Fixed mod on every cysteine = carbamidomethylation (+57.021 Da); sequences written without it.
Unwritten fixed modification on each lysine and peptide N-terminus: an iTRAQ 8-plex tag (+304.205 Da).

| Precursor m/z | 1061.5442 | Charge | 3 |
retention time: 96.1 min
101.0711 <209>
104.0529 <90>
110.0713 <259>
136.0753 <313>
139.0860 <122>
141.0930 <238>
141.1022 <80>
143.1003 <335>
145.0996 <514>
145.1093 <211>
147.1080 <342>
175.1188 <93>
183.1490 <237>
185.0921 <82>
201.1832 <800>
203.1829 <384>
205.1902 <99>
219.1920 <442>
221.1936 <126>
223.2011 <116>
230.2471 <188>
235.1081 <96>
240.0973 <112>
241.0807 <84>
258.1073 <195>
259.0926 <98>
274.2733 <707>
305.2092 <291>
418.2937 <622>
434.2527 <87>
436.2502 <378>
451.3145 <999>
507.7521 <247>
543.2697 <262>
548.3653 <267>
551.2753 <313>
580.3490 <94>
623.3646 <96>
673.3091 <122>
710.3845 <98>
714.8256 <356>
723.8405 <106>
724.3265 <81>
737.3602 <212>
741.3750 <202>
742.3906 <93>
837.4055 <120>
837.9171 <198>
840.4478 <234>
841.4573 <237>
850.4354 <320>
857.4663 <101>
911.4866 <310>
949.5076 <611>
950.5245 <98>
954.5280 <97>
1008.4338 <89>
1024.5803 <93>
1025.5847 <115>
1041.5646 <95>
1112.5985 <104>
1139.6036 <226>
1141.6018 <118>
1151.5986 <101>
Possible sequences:
  MDWLVPATCEPIQSVFFFSGDK | fairly high
Modified residues: only the fixed ones; Error: +0.9 ppm; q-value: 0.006; Neutral mass: 3181.611 Da
Annotation: 451.3145 = y1, 623.3646 = y3, 710.3845 = y4, 857.4663 = y5, 1151.5986 = y7, 436.2502 = b1, 551.2753 = b2, 737.3602 = b3, 850.4354 = b4, 949.5076 = b5, 840.4478 = y5-NH3, 101.0711 = Q immonium, 104.0529 = M immonium, 305.2092 = intact tag, 841.4573 = y5-NH3 M+1

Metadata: The sample is from Homo sapiens. Experimental condition: material: uterosacral ligament connective tissue. The digestion used trypsin. Instrument used: Q Exactive.